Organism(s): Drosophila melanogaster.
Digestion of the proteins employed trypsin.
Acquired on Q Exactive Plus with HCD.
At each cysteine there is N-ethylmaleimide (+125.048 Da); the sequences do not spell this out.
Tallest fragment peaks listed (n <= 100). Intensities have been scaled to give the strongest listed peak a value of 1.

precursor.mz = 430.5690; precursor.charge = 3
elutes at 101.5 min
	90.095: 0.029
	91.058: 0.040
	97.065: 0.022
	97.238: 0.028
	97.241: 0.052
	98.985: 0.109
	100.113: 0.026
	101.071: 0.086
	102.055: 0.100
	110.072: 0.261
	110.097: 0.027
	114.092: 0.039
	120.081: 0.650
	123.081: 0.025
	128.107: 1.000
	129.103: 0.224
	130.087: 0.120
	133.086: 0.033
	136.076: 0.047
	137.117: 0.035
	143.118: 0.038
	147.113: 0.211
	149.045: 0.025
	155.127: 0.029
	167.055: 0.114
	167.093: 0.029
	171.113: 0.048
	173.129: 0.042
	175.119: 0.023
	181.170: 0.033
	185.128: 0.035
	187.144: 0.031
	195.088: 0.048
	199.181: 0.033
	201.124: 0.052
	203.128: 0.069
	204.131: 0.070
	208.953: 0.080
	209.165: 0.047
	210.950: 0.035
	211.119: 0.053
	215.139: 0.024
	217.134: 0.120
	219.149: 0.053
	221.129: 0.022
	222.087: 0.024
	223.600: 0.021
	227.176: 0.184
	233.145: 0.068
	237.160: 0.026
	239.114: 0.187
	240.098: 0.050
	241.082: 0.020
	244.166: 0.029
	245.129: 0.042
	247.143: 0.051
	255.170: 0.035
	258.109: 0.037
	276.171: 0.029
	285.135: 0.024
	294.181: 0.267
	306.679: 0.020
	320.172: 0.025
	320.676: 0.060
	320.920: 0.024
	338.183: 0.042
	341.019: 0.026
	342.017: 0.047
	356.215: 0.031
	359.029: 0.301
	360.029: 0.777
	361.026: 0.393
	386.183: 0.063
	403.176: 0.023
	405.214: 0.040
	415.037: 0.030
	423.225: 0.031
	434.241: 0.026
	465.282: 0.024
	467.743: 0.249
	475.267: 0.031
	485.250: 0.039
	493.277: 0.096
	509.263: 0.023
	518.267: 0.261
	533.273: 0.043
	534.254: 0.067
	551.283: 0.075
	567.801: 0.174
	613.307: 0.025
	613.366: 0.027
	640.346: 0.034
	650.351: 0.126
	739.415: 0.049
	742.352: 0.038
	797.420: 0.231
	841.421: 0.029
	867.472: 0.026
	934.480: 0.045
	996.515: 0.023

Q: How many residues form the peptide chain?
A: Length: 10 residues.

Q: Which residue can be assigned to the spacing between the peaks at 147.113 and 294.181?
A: Observed difference: 147.068. Matching residue: phenylalanine (F). Residue mass: 147.068.

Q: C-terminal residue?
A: It is lysine (K).

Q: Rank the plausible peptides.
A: [+42.0106]-LVTHFVQEFK
Estimated confidence: 0.85

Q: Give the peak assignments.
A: imm. Q 101.071; imm. E 102.055; imm. H 110.072; imm. F 120.081; a1 128.107; y1-H2O 129.103; y1-NH3 130.087; y1 147.113; int VT-CO 173.129; int VT 201.124; int TH-CO 211.119; a2 227.176; b2-H2O 237.160; int TH 239.114; int QE-H2O 240.098; b4++ 247.143; b2 255.170; int QE 258.109; y2-H2O 276.171; int HF 285.135; y2 294.181; int VTH-H2O 320.172; b5++ 320.676; int VTH 338.183; b3 356.215; int THF 386.183; y3-H2O 405.214; y3 423.225; b7++ 434.241; a4 465.282; y7++ 467.743; b4-H2O 475.267; int VTHF 485.250; b4 493.277; y8-H2O++ 509.263; y8++ 518.267; y4-H2O 533.273; y4-NH3 534.254; y4 551.283; y9++ 567.801; b5 640.346; y5 650.351; b6 739.415; y6 797.420; b7 867.472; y7 934.480; b8 996.515

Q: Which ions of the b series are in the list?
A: b2, b3, b4, b5, b6, b7 and b8.

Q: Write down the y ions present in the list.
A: y1, y2, y3, y4, y5, y6, y7, y8 and y9.

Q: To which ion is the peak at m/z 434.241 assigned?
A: That's b7++ at m/z 434.241, in other words the first 7 residues (LVTHFVQ), charge 2+.